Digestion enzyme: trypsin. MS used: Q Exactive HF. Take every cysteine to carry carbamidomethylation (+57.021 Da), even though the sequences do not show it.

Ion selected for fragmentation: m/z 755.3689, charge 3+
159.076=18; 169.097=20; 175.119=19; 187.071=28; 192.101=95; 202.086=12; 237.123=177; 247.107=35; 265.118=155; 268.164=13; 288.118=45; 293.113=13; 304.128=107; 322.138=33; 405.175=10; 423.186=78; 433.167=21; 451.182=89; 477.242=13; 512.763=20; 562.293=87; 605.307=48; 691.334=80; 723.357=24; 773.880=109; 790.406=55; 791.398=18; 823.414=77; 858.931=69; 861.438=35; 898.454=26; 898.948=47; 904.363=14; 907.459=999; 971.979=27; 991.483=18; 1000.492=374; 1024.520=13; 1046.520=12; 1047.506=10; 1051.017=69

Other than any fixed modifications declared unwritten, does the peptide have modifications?
No modifications to list.

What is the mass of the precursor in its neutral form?
2263.085 Da, which is the difference m/z − 1.00728 multiplied by 3.

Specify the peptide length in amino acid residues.
22 residues in total.

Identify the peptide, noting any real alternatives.
YTGEPAVTNRENAAVEGSSGVR (0.99)

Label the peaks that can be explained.
- 907.459: y18 2+
- 1000.492: y20 2+
- 237.123: a2
- 265.118: b2
- 773.880: y15 2+
- 304.128: b3-H2O
- 451.182: b4
- 562.293: y6
- 691.334: y7
- 423.186: a4
- 823.414: y16 2+
- 1051.017: y21 2+
- 858.931: y17 2+
- 790.406: y8
- 898.948: y18-NH3 2+
- 288.118: int(TGE)
- 861.438: y9
- 247.107: b2-H2O
- 322.138: b3
- 187.071: int(GE)
- 971.979: y19 2+
- 898.454: y18-H2O 2+
- 723.357: y14 2+
- 433.167: b4-H2O
- 169.097: int(PA)
- 175.119: y1
- 159.076: int(TG)
- 991.483: y20-H2O 2+
- 268.164: int(PAV)
- 1046.520: y11